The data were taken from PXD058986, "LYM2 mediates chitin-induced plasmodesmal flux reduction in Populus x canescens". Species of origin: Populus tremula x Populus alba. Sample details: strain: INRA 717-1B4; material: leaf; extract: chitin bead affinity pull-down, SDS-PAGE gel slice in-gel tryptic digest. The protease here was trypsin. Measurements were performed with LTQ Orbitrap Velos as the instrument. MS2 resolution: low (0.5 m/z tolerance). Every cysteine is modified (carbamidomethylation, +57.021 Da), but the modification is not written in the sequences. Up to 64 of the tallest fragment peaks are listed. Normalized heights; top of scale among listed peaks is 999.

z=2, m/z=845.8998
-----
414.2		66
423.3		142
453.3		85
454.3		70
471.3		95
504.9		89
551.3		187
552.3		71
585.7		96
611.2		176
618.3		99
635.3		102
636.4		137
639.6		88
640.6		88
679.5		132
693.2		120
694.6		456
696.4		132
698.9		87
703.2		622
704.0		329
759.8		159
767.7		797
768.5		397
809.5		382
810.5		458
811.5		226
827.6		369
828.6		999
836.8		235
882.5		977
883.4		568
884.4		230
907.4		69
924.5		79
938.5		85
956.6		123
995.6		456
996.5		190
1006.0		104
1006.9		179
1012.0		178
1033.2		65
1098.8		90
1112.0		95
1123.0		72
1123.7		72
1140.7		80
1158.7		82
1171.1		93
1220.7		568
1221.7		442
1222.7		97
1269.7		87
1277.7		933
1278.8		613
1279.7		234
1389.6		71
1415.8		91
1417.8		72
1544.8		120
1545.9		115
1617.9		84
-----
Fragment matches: 882.5: y_7, 1277.7: y_11, 1278.8: y_11 iso1, 883.4: y_7 iso1, 1220.7: y_10, 694.6: y_12-H2O^2+, 995.6: y_8, 1221.7: y_10 iso1, 809.5: b_8, 996.5: y_8 iso1, 551.3: y_4 or b_6-NH3, 611.2: y_10^2+, 423.3: y_3, 696.4: b_7, 1544.8: b_14, 1545.9: b_14 iso1, 471.3: b_5, 1415.8: b_13, 639.6: y_11^2+, 453.3: b_5-H2O, 1140.7: b_11, 924.5: b_9, 907.4: b_9-NH3, 414.2: b_4
Assignment: GVEQGPQIDSEQFEK
Chance of being right: 99%
Elemental formula: C72H111N19O28
Precursor mass error: +0.3 ppm
Share of listed intensity explained: 48%
Backbone bonds with an ion: 9 of 14
Precursor neutral mass: 1689.785 Da